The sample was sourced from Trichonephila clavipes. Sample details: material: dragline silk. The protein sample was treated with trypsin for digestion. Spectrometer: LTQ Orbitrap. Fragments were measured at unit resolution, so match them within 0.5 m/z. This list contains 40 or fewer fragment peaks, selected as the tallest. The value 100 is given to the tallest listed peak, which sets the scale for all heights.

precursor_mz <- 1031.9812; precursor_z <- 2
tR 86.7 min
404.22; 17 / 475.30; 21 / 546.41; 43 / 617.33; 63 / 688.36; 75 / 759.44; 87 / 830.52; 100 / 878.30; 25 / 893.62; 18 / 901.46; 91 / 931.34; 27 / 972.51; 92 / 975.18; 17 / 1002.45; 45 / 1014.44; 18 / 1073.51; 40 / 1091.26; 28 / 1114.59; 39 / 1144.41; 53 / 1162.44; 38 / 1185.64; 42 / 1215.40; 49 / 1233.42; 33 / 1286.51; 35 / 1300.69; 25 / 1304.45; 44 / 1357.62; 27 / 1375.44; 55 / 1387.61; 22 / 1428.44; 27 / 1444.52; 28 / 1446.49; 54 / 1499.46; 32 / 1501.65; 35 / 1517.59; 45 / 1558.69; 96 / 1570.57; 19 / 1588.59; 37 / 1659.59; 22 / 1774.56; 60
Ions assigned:
404.22  y(4)
475.30  y(5)
546.41  y(6) or b(13)²⁺
617.33  y(7)
688.36  y(8)
759.44  y(9)
830.52  y(10) or b(21)²⁺
893.62  y(22)²⁺
901.46  y(11)
972.51  y(12)
975.18  y(23)²⁺
1073.51  b(13)-H2O
1091.26  b(13)
1144.41  b(14)-H2O
1162.44  b(14)
1215.40  b(15)-H2O
1233.42  b(15)
1286.51  b(16)-H2O
1304.45  b(16)
1357.62  b(17)-H2O
1375.44  b(17)
1428.44  b(18)-H2O
1446.49  b(18)
1501.65  y(18)
1517.59  b(19)
1558.69  y(19)
1570.57  b(20)-H2O
1588.59  b(20)
1659.59  b(21)
1774.56  b(22)
Putative IDs: {"GGYGGLGRGGDSGAAAAAAAADGGR": 0.99}
Modified residues: none; Theoretical neutral mass: 2061.9576 Da; Precursor error: -4.7 ppm; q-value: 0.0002; Protein match: Major ampullate spidroin 3B variant 3 (MaSp3B3, A0A8X6WIM3); Species: Trichonephila clavipes; Residues the ladder does not order: G4-L6, R8-G13, G23-R25